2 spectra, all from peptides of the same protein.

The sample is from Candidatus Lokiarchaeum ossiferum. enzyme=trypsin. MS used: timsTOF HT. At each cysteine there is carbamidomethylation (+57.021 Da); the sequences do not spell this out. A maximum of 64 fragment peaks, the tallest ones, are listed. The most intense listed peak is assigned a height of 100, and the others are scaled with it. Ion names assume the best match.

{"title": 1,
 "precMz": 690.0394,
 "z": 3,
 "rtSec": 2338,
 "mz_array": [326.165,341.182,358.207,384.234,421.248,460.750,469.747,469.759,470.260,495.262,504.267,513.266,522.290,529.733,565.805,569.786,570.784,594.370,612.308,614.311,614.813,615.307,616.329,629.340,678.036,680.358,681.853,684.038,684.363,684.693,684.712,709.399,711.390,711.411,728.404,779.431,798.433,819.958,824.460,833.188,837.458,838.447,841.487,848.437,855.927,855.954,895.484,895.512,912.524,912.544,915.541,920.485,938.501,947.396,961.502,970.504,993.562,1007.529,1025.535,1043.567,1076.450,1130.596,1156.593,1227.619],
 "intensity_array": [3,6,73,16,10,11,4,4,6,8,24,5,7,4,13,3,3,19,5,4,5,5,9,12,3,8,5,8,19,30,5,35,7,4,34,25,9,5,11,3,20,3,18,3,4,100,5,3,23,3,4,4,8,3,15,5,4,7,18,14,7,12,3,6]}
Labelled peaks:
* 358.207 = y3 +PNK
* 629.340 = y5 +RD
* 728.404 = y6 +V
* 841.487 = y7 +L
* 421.248 = y7^2+
* 912.524 = y8 +A
* 1043.567 = y9 +M
* 522.290 = y9^2+
* 1130.596 = y10 +S
* 565.805 = y10^2+
* 616.329 = y11^2+ +T
* 680.358 = y12^2+ +Q
* 384.234 = b3 +RIN
* 594.370 = b5 +PL
* 709.399 = b6 +D
* 837.458 = b7 +Q
* 938.501 = b8 +T
* 469.759 = b8^2+
* 1025.535 = b9 +S
* 513.266 = b9^2+
* 1156.593 = b10 +M
* 1227.619 = b11 +A
* 614.311 = b11^2+
* 798.433 = b14^2+ +LVR
* 855.954 = b15^2+ +D
* 961.502 = b17^2+ +PN
* 341.182 = y3-17
* 612.308 = y5-17
* 711.390 = y6-17
* 824.460 = y7-17
* 895.512 = y8-17
* 920.485 = b8-18
* 460.750 = b8-18^2+
* 1007.529 = b9-18
* 504.267 = b9-18^2+
* 569.786 = b10-18^2+
* 895.484 = b16-18^2+
* 684.038 = precursor-18^3+
* 684.363 = precursor-17^3+
* 614.813 = b11^2+ isotope
* 684.693 = precursor-17^3+ isotope
Match: RINPLDQTSMALVRDPNK - very high

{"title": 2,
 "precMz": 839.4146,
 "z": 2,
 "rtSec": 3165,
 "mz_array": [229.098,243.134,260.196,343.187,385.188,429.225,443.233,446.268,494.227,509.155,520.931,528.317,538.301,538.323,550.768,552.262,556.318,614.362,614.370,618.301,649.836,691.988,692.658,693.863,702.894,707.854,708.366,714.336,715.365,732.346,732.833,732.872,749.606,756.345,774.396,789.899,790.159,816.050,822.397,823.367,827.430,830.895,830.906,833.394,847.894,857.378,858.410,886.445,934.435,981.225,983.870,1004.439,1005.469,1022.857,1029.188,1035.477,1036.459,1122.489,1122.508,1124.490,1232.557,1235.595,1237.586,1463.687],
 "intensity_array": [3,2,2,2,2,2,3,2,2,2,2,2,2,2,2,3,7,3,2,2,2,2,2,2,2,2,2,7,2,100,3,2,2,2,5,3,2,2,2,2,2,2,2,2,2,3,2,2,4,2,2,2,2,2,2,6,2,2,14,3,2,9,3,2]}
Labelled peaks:
* 260.196 = y2 +IK
* 614.370 = y5 +PAW
* 774.396 = y6 +C
* 934.435 = y7 +C
* 1035.477 = y8 +T
* 1122.508 = y9 +S
* 1235.595 = y10 +I
* 618.301 = y10^2+
* 1463.687 = y12 +PM
* 732.346 = y12^2+
* 443.233 = b4
* 556.318 = b5 +I
* 1232.557 = b11
* 538.301 = b5-18
* 830.895 = precursor-17^2+
Match: TLPMISTCCPAWIK - very high

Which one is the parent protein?
NAD(P)H-quinone oxidoreductase subunit I, chloroplastic (NEF87_001209, A0ABY6HR14).

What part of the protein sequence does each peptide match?
RINPLDQTSMALVRDPNK (130-147), TLPMISTCCPAWIK (293-306).

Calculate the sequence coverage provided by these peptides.
The peptides cover 32 of the 579 residues, i.e. 6%.